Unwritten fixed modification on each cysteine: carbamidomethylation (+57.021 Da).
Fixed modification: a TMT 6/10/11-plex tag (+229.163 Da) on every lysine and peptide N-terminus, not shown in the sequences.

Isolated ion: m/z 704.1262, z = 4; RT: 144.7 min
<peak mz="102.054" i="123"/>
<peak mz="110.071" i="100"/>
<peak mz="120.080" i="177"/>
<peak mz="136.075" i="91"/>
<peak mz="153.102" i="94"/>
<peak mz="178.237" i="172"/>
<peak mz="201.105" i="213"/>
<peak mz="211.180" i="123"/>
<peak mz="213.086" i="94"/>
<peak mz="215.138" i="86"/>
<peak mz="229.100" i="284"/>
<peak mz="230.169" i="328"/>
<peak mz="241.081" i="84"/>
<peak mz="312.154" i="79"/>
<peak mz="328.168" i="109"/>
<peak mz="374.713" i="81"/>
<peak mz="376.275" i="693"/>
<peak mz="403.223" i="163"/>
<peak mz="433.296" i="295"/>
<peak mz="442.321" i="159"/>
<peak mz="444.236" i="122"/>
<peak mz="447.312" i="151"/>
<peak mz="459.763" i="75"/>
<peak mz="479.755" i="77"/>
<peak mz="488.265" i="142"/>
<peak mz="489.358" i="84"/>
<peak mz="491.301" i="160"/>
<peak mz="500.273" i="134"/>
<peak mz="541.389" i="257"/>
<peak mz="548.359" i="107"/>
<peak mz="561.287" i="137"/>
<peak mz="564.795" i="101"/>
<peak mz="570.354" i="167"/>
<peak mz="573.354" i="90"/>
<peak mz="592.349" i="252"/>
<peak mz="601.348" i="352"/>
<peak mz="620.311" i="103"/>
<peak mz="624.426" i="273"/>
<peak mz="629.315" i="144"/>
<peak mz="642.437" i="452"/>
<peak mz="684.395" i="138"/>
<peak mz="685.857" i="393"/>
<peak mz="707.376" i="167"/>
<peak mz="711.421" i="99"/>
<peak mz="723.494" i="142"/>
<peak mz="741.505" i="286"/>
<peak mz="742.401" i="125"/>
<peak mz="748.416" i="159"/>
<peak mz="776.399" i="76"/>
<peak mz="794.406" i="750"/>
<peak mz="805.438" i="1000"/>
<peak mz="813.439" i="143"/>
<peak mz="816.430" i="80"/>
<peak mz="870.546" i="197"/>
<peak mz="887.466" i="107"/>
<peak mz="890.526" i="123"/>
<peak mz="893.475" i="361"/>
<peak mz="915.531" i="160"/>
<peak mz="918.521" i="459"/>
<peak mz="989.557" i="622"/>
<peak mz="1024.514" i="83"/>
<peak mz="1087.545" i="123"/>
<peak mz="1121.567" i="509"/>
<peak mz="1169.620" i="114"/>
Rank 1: VLVTVEEDDTILEESVENHGK
Est. probability: 99%
Close rivals: nothing close
Precursor mass error: +0.3 ppm
Explained intensity: 36%
Source protein: AFP-like domain-containing protein (NANS, A0ABI7WSV0)
Organism: Felis catus
Precursor neutral mass: 2812.476 Da
What each peak is: 102.054 imm E, 110.071 imm H, 230.169 tag ion, 376.275 y1, 433.296 y2, 442.321 b2, 500.273 y7++, 541.389 b3, 564.795 y8++, 570.354 y3, 620.311 y9-H2O++, 624.426 b4-H2O, 629.315 y9++, 642.437 b4, 684.395 y4, 685.857 y10++, 723.494 b5-H2O, 741.505 b5, 742.401 y11++, 813.439 y5, 870.546 b6

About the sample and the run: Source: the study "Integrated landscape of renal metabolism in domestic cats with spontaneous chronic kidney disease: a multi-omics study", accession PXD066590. The sample under study is from Felis catus. The sample: material: kidney cortex. The digest was prepared with trypsin. The peptides were measured on Orbitrap Fusion Lumos.